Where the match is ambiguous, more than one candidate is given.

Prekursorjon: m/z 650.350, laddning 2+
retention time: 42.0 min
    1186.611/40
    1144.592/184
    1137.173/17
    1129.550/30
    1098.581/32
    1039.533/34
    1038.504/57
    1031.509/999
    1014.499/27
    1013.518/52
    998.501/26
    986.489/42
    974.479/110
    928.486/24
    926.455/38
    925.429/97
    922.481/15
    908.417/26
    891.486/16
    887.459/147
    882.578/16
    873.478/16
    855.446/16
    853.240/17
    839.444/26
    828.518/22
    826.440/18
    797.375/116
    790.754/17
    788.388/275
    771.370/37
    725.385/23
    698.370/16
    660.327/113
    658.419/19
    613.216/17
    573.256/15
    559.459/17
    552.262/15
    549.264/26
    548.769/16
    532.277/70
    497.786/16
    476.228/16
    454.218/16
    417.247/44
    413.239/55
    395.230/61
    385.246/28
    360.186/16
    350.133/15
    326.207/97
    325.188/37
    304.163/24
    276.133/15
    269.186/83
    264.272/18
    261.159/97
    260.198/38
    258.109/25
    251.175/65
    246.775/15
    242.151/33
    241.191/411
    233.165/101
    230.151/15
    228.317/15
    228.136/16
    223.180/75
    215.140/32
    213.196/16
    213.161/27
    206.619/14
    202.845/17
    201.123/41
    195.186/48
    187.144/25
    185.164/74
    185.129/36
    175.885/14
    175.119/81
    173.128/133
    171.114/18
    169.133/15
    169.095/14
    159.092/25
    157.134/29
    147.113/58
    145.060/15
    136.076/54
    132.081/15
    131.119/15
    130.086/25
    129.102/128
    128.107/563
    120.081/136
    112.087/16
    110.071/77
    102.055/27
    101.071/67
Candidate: [Acetyl]-LLGSVQQDLER
Probability correct: 99%
Theoretical neutral mass: 1298.6830 Da
Matched intensity: 58%
Backbone bonds with an ion: 10 of 10
Protein match: Pre-B-cell leukemia transcription factor-interacting protein 1 (PBXIP1, Q96AQ6)
Residues: 404-414
Organism: Homo sapiens
Neutral mass: 1298.685 Da
Residues the ladder does not order: none
Fragment ions:
mz,ion
175.119,y1 +R
304.163,y2 +E
417.247,y3 +L
532.277,y4 +D
660.327,y5 +Q
788.388,y6 +Q
887.459,y7 +V
974.479,y8 +S
1031.509,y9 +G
1144.592,y10 +L
269.186,b2 +[Acetyl]-LL
326.207,b3 +G
413.239,b4 +S
771.370,y6-NH3
251.175,b2-H2O
395.230,b4-H2O
128.107,a1
241.191,a2
385.246,a4
145.060,int(GS)
171.114,int(LG)
228.136,int(VQ)
101.071,imm(Q)
102.055,imm(E)
112.087,imm(R-NH3)

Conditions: The sample originates from Homo sapiens. Proteins were proteolysed with trypsin. Ion dissociation was performed by HCD.